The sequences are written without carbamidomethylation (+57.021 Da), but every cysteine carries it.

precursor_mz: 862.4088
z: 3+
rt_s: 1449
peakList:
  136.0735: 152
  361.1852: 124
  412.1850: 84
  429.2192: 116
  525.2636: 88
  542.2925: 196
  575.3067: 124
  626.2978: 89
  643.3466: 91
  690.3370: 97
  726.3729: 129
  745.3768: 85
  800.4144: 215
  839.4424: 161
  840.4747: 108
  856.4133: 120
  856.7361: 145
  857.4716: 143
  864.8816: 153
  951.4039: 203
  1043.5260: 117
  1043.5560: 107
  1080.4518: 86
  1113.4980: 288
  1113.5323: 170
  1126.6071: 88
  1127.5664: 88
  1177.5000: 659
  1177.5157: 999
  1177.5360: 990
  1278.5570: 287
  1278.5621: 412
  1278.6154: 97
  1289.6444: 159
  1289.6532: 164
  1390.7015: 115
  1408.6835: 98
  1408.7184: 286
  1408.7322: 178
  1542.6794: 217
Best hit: TAANAITTLWTYTPENM[+15.9949]DTLADR
Reliability: 99%
Competing matches: nothing close
Modified residues: oxidation on M17
Molecular formula: C111H173N29O40S
Explained intensity: 60%
Bonds covered: 12 of 22
Observed mass: 2584.205 Da
Stretches of unproven order: T1-A5, T8-L9, T11-Y12, N16-M17, T19-L20, A21-R23
Matched peaks:
361.1852 y3
575.3067 y5
690.3370 y6
951.4039 y8
1080.4518 y9
1177.5157 y10
1278.5621 y11
1542.6794 y13
864.8816 y14(2+)
429.2192 b5
542.2925 b6
643.3466 b7
857.4716 b9
1043.5560 b10
1408.7184 b13
1113.5323 y10-64
412.1850 b5-17
525.2636 b6-17
626.2978 b7-17
726.3729 b8-18
839.4424 b9-18
1126.6071 b11-18
1127.5664 b11-17
1289.6532 b12-18
1390.7015 b13-18
856.4133 prec-18(3+)
856.7361 prec-17(3+)
136.0735 immonium Y

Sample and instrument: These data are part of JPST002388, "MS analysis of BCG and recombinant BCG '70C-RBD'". The protein sample was treated with trypsin for digestion. The mass spectrometer was TripleTOF 5600.